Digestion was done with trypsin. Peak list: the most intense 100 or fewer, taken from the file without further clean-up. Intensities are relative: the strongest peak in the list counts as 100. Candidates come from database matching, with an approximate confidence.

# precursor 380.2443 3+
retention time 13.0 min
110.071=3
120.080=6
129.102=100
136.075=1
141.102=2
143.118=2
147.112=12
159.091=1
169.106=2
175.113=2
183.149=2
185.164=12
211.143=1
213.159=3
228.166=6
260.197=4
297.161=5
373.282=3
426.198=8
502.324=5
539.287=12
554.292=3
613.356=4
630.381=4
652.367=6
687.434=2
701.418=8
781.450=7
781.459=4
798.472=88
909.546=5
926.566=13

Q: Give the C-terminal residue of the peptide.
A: K, that is, lysine.

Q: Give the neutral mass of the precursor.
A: Applying (m/z − 1.00728) × 3 yields 1137.711 Da.

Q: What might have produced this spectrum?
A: IVKPAQELLK
Estimated confidence: very strong

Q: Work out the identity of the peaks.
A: 129.10 -> y1-H2O; 147.11 -> y1; 185.16 -> a2; 211.14 -> b4-NH3^2; 213.16 -> b2; 260.20 -> y2; 373.28 -> y3; 426.20 -> internal PAQE; 502.32 -> y4; 613.36 -> y5-NH3; 630.38 -> y5; 652.37 -> internal PAQELL; 701.42 -> y6; 781.45 -> y7-NH3; 798.47 -> y7; 909.55 -> y8-NH3; 926.57 -> y8

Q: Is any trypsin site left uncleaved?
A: Missed cleavages: none.